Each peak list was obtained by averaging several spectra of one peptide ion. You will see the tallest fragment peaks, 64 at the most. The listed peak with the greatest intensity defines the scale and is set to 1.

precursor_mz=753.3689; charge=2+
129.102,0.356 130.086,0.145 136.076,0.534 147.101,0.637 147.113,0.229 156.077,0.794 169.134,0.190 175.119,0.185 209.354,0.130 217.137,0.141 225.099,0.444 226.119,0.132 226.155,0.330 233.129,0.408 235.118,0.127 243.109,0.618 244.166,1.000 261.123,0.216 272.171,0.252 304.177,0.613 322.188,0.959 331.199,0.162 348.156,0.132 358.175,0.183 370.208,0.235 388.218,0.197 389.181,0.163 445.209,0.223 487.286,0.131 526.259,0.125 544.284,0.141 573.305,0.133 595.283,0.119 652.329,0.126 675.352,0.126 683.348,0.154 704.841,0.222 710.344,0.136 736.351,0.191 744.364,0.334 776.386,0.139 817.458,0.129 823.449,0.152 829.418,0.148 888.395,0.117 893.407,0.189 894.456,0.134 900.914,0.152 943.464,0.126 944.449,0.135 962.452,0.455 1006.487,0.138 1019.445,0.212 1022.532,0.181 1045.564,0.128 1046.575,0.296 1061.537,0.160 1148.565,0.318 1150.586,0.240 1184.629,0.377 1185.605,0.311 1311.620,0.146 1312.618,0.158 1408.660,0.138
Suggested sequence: PPYSVGETGMVGSPK
Chance of being right: 99%
Modifications: none
Elemental formula: C66H104N16O22S
Matched intensity: 42%
Backbone bonds with an ion: 13 of 14
Protein match: Polyribonucleotide nucleotidyltransferase (pnp, P05055)
Location: 383-397
Taxon: Escherichia coli
Order not shown by the fragments: G6-E7
Peak identities:
129.102,0.356 [y1-H2O] 130.086,0.145 [y1-NH3] 136.076,0.534 [immonium Y] 147.101,0.637 [?] 147.113,0.229 [y1] 156.077,0.794 [?] 169.134,0.190 [?] 175.119,0.185 [?] 209.354,0.130 [?] 217.137,0.141 [?] 225.099,0.444 [?] 226.119,0.132 [?] 226.155,0.330 [y2-H2O] 233.129,0.408 [?] 235.118,0.127 [?] 243.109,0.618 [?] 244.166,1.000 [y2] 261.123,0.216 [?] 272.171,0.252 [?] 304.177,0.613 [?] 322.188,0.959 [?] 331.199,0.162 [y3] 348.156,0.132 [int. PYS] 358.175,0.183 [b3] 370.208,0.235 [y4-H2O] 388.218,0.197 [y4] 389.181,0.163 [int. TGMV] 445.209,0.223 [b4] 487.286,0.131 [y5] 526.259,0.125 [b5-H2O] 544.284,0.141 [b5] 573.305,0.133 [?] 595.283,0.119 [?] 652.329,0.126 [?] 675.352,0.126 [y7] 683.348,0.154 [?] 704.841,0.222 [y14²⁺] 710.344,0.136 [?] 736.351,0.191 [?] 744.364,0.334 [parent-H2O²⁺] 776.386,0.139 [y8] 817.458,0.129 [?] 823.449,0.152 [?] 829.418,0.148 [?] 888.395,0.117 [b9] 893.407,0.189 [?] 894.456,0.134 [?] 900.914,0.152 [?] 943.464,0.126 [?] 944.449,0.135 [y10-H2O] 962.452,0.455 [y10] 1006.487,0.138 [?] 1019.445,0.212 [b10] 1022.532,0.181 [?] 1045.564,0.128 [?] 1046.575,0.296 [?] 1061.537,0.160 [y11] 1148.565,0.318 [y12] 1150.586,0.240 [?] 1184.629,0.377 [?] 1185.605,0.311 [?] 1311.620,0.146 [y13] 1312.618,0.158 [y13 iso1] 1408.660,0.138 [y14]

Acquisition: Source species: Escherichia coli. Peptides were fragmented with HCD.